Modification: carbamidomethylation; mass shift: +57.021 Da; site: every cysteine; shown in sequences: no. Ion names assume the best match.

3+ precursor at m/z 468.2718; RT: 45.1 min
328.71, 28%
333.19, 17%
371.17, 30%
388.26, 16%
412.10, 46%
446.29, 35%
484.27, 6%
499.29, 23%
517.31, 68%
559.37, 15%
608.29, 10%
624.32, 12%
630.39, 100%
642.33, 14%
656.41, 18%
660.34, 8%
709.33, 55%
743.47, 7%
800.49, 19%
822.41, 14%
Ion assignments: {"y3 +QLK": 388.26, "y4 +E": 517.31, "y5 +L": 630.39, "y6 +L": 743.47, "y7 +G": 800.49, "b6": 660.34, "y4-18": 499.29, "b3-18": 371.17, "b6-18": 642.33}
Sequences that fit:
1. WTTLTGLLEQLK (confidence 90%)
PTMs: none; Calculated monoisotopic mass: 1401.7868 Da; Bonds covered: 5 of 11; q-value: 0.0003; Observed mass: 1401.794 Da

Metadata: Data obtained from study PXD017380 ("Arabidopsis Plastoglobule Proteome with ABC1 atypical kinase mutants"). organism=Arabidopsis thaliana. Sample details: strain: Col-0; time: 2.5 weeks growth; medium: soil, 16 hour photoperiod. Proteins were cut into peptides with trypsin. The peptides were measured on Q Exactive.